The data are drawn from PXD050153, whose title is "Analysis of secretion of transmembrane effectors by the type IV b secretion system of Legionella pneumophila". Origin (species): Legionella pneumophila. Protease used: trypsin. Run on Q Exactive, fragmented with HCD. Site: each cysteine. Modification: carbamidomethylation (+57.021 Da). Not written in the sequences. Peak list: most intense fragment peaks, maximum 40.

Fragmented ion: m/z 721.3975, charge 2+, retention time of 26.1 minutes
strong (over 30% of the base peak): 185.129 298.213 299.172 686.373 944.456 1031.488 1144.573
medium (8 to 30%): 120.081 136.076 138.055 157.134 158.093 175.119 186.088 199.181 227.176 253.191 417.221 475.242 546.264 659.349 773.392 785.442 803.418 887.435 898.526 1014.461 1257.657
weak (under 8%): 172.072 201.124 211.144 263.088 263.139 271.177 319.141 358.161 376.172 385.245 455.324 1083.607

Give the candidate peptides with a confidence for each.
ALILSGNNLENQR
Match probability: 0.90

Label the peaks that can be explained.
175.119 → y1+
417.221 → y3+
546.264 → y4+
659.349 → y5+
773.392 → y6+
887.435 → y7+
944.456 → y8+
1031.488 → y9+
1144.573 → y10+
1257.657 → y11+
185.129 → b2+
298.213 → b3+
158.093 → y1-NH3+
1014.461 → y9-NH3+
157.134 → a2+
172.072 → internal-GN
199.181 → internal-LI-CO
201.124 → internal-LS
227.176 → internal-LI

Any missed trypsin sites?
No missed cleavages.

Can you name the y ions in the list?
y1, y3, y4, y5, y6, y7, y8, y9, y10 and y11.

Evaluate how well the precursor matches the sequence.
Expected m/z 721.3915; deviation +8.3 ppm.